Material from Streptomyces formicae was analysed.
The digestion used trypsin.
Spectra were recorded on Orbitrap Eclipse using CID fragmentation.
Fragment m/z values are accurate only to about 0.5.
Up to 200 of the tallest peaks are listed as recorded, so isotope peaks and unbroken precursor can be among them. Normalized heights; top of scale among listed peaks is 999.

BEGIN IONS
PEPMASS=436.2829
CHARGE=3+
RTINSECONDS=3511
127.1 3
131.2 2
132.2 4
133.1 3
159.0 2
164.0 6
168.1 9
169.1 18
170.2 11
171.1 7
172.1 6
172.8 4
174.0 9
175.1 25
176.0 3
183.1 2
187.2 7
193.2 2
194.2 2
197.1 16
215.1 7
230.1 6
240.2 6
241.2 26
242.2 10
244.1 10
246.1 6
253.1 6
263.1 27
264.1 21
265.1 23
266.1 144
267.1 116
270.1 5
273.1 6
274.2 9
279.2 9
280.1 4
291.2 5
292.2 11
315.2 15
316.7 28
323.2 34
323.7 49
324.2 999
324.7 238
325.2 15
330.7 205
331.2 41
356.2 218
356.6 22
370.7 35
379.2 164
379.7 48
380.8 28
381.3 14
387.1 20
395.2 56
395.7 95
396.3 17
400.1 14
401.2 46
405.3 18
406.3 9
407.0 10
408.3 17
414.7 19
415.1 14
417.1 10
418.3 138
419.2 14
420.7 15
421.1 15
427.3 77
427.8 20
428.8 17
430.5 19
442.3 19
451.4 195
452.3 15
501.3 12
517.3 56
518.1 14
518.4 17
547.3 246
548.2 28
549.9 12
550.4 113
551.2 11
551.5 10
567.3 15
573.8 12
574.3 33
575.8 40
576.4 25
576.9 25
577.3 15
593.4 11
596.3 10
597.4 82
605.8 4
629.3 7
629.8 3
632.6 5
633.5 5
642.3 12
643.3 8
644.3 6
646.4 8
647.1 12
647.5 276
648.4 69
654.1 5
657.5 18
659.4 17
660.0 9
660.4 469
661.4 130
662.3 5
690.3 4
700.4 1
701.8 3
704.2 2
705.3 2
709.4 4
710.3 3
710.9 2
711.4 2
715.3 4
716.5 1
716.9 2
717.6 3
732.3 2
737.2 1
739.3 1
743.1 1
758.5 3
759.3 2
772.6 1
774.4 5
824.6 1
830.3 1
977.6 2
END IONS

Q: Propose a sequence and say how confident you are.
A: (+304.21)-AGNLPVK(+304.21)
Match probability: 95%

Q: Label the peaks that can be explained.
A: 324.2 y3^2; 660.4 b4; 647.5 y3; 547.3 b3; 330.7 b4^2; 451.4 y1; 379.2 b5^2; 661.4 b4+i; 550.4 y2; 648.4 y3+i; 548.2 b3+i; 452.3 y1+i; 551.2 y2+i

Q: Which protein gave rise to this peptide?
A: Histidine--tRNA ligase (hisS, A0A291Q3K6), residues 99 to 105.

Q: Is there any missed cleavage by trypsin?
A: Zero missed sites.

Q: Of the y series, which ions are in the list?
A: y1, y2 and y3.

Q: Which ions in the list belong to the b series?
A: b3, b4 and b5.